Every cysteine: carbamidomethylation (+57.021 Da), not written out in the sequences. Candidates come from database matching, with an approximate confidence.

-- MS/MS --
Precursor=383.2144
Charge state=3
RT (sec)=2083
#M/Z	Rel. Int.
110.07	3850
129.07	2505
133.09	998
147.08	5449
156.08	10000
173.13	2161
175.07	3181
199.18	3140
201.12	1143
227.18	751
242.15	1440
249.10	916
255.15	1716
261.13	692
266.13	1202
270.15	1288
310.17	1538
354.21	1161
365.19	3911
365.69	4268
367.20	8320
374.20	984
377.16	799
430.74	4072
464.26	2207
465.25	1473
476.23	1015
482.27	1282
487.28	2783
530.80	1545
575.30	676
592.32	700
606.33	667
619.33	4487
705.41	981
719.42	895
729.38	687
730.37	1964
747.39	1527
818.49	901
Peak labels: 156.08 is y1, 147.08 is a2, 619.33 is y5, 365.69 is y6-NH3²⁺, 430.74 is y7²⁺, 365.19 is internal HQV, 110.07 is immonium H, 175.07 is b2, 199.18 is internal LI-CO, 487.28 is y8²⁺, 464.26 is y4-H2O, 173.13 is internal SL-CO, 730.37 is y6-NH3, 255.15 is y2, 530.80 is y9²⁺, 310.17 is y5²⁺, 747.39 is y6, 465.25 is y4-NH3, 242.15 is internal IQ, 270.15 is b3-H2O, 482.27 is y4, 266.13 is internal QH, 354.21 is y3, 201.12 is internal SL, 374.20 is y6²⁺, 227.18 is internal LI
Putative peptide: SSLIQHQVVH
Assignment confidence: 0.99
Modified residues: none
Theoretical neutral mass: 1146.6146 Da
Precursor mass error: +5.9 ppm
Matched intensity: 77%
Bond coverage: 9 of 9
Protein: Zinc finger protein 416 (ZNF416, Q9BWM5)
Species: Homo sapiens
Measured neutral mass: 1146.621 Da
Order taken from the database: none

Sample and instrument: Species: Homo sapiens. Method used for fragmentation: HCD.